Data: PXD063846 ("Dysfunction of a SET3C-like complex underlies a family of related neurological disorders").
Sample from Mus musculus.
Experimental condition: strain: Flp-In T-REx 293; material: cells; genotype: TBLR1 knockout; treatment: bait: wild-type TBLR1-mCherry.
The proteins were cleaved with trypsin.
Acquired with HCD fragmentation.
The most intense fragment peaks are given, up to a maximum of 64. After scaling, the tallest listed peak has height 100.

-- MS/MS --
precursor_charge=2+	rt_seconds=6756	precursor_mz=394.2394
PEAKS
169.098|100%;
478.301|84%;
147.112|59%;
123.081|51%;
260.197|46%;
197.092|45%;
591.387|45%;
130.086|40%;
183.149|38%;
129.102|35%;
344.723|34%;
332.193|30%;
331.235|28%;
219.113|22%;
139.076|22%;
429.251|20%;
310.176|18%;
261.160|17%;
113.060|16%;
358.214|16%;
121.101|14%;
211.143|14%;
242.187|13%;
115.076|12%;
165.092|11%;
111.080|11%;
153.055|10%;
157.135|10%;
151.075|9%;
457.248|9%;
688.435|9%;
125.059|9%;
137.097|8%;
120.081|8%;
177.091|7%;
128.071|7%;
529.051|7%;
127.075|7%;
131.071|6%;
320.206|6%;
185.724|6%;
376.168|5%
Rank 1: [Acetyl]-GPIFALK
How sure: probable
Competing matches: none
Formula: C39H62N8O9
Backbone bonds with an ion: 6 of 6
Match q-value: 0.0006
Fragment ions:
147.11,y1
260.20,y2
331.24,y3
478.30,y4
591.39,y5
688.44,y6
344.72,y6^2
197.09,b2
310.18,b3
457.25,b4
129.10,y1-18
130.09,y1-17
242.19,y2-18
169.10,a2
429.25,a4
183.15,PI-28 internal
211.14,PI internal
219.11,FA internal
261.16,IF internal
358.21,PIF internal
120.08,F immonium